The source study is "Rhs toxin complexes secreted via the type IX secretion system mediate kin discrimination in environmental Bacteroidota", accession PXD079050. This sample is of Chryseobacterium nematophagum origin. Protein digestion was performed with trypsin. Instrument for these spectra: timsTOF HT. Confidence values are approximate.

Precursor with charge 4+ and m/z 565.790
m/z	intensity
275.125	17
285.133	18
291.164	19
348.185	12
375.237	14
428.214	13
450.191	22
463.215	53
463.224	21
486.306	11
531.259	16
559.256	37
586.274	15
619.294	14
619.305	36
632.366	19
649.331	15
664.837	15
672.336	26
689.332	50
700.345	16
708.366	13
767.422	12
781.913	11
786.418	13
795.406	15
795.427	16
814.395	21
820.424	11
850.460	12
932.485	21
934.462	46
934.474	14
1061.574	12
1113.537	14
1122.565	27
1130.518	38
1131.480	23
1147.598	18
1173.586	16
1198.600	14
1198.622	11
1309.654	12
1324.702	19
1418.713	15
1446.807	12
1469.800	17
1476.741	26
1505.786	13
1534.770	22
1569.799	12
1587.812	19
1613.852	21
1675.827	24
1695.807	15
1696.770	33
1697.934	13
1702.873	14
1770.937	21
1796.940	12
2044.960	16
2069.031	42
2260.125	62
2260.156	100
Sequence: HHFHILFHEKPFAGVN(deam)GSGK
Certainty: high, 99%
Modified residues: deamidation on N16
Chemical formula: C106H150N30O26
Calculated monoisotopic mass: 2259.1338 Da
Intensity explained: 34%
Backbone bonds with an ion: 11 of 19
Residues the ladder does not order: F3-H4, L6-F7, H8-E9, P11-A13, G14-V15, S18-K20
Explained peaks: y3 291.164 | y4 348.185 | y5 463.215 | y7 619.305 | y10 934.462 | y13^2 664.837 | y19^3 708.366 | b2 275.125 | b4 559.256 | b5 672.336 | b7 932.485 | b9 1198.600 | y12-H2O 1173.586 | b6-H2O 767.422 | b10-NH3 1309.654 | a4 531.259 | precursor 2260.156